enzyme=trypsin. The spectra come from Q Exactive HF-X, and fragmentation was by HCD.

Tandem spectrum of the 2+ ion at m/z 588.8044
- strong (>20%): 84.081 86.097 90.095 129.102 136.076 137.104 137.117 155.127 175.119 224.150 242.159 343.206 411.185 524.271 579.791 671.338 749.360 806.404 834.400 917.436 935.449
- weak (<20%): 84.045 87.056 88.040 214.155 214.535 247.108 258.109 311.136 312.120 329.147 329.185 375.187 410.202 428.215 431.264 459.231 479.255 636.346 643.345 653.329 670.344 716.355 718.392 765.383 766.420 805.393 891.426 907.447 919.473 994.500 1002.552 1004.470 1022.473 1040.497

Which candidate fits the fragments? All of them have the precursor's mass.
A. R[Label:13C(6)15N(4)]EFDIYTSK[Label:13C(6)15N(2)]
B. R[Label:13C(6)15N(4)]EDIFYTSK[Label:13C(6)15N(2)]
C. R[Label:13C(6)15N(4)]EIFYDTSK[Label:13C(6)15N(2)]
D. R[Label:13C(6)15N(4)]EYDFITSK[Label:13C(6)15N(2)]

B, namely R[Label:13C(6)15N(4)]EDIFYTSK[Label:13C(6)15N(2)].

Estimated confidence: 99%
Peak labels:
* 84.045 = imm E-H2O
* 86.097 = imm L/I
* 88.040 = imm D
* 136.076 = imm Y
* 137.117 = y1-H2O
* 155.127 = y1
* 224.150 = y2-H2O
* 242.159 = y2
* 311.136 = internal FY
* 343.206 = y3
* 411.185 = b3
* 524.271 = b4
* 643.345 = a5
* 671.338 = b5
* 766.420 = y6
* 806.404 = a6
* 834.400 = b6
* 907.447 = a7
* 917.436 = b7-H2O
* 935.449 = b7
* 1004.470 = b8-H2O
* 1022.473 = b8